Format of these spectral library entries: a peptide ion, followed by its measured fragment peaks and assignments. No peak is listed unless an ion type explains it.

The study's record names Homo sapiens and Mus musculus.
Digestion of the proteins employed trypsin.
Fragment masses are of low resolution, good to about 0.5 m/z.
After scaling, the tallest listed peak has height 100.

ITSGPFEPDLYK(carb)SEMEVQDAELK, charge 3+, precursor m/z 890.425
* 575.37 ... 35 y5
* 696.56 ... 25 b12 2+
* 703.39 ... 49 y6
* 704.40 ... 23 y6 iso1
* 714.43 ... 20 b7-H2O
* 732.42 ... 76 b7
* 733.39 ... 26 b7 iso1
* 802.50 ... 42 y7
* 803.49 ... 17 y7 iso1
* 804.72 ... 18 b14 2+
* 863.78 ... 17 y14 2+
* 931.56 ... 39 y8
* 932.58 ... 27 y8 iso1
* 934.71 ... 28 b16 2+
* 969.75 ... 100 y16 2+
* 983.94 ... 20 b17 2+
* 1057.67 ... 16 b10
* 1062.57 ... 46 y9
* 1063.62 ... 23 y9 iso1
* 1141.42 ... 29 b20 2+
* 1220.72 ... 21 b11
* 1278.68 ... 23 y11 or y22 2+
Est. probability: 90%